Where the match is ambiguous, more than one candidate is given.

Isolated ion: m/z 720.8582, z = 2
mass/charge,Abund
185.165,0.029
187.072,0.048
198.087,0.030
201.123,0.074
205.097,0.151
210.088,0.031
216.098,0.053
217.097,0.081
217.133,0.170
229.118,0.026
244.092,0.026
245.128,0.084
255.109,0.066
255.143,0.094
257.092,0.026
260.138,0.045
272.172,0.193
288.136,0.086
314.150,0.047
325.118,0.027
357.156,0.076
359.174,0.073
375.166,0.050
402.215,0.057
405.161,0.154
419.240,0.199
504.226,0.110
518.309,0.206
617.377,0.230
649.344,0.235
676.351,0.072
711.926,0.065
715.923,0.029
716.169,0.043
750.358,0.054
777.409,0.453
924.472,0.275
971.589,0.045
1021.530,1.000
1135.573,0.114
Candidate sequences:
1. FGTNPFC(+57.02)VVFPR - confident
Modified residues: carbamidomethylation on C7; Molecular formula: C68H97N17O16S; Explained intensity: 76%; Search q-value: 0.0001
Peak labels: 198.09 -> int(TN-18) | 205.10 -> b(2) | 216.10 -> int(TN) | 217.13 -> int(PF-28) | 245.13 -> int(PF) | 255.14 -> y(2)-17 | 272.17 -> y(2) | 288.14 -> b(3)-18 | 359.17 -> int(NPF) | 402.22 -> y(3)-17 | 405.16 -> int(PFC(+57.02)) | 419.24 -> y(3) | 504.23 -> int(PFC(+57.02)V) | 518.31 -> y(4) | 617.38 -> y(5) | 777.41 -> y(6) | 924.47 -> y(7) | 1021.53 -> y(8) | 1135.57 -> y(9)

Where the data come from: Urea denaturation, TCEP reduction, chloroacetamide alkylation, LysC and trypsin digestion, C18 stage-tip desalting; nanoLC (C18, 120 min gradient) on Q Exactive, DDA, HCD. Experimental condition: organism: Escherichia coli prey with Bdellovibrio bacteriovorus predator; strain: B. bacteriovorus HD100 Δbd0875 on E. coli S17-1; material: empty bdelloplasts enriched by Percoll gradient; genotype: predator deletion of bd0875 (MIDAS adhesin). Protein digestion was performed with trypsin. Fragmentation by HCD; spectra measured on Q Exactive.